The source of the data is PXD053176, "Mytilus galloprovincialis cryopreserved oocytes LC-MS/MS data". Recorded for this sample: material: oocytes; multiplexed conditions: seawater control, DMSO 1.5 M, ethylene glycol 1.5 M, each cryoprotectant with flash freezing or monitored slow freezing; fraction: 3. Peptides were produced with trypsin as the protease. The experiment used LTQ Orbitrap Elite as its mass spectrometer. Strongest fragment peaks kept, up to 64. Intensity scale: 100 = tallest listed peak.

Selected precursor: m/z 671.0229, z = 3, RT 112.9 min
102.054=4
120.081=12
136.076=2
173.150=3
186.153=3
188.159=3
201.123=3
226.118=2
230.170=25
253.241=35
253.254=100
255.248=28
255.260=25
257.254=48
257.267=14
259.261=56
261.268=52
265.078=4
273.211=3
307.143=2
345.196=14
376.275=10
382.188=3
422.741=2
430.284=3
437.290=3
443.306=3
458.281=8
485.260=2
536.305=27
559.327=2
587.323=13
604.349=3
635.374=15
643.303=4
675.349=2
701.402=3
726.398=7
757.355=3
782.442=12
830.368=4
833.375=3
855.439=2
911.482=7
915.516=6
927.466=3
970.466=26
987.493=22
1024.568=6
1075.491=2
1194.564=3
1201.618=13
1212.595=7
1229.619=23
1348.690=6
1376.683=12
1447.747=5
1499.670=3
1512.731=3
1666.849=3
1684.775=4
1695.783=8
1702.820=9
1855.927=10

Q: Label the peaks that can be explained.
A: y1 +K(+229.16) (376.28); y2 +C(+57.02) (536.31); y3 +V (635.37); y4 +F (782.44); y5 +E (911.48); y6 +I (1024.57); y11 (1666.85); b1 +(+229.16)-D (345.20); b2 +I (458.28); b3 +E (587.32); b6 +RED (987.49); b8 +IE (1229.62); b9 +F (1376.68); b4-NH3 (726.40); b5-NH3 (855.44); b6-NH3 (970.47); b8-NH3 (1212.60); a2 (430.28); a3 (559.33); a8 (1201.62); a9 (1348.69); imm(E) (102.05); imm(F) (120.08); whole tag (230.17)

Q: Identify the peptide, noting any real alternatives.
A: (+229.16)-DIEREDIEFVC(+57.02)K(+229.16)
Reliability: firm

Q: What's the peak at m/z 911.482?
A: The peak at m/z 911.482 is assigned to y5, which represents the last 5 residues (EFVCK), charge 1+.

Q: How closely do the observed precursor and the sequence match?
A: The m/z calculates to 671.0239, so the error is -1.4 ppm.

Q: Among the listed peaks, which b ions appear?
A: b1, b2, b3, b6, b8 and b9.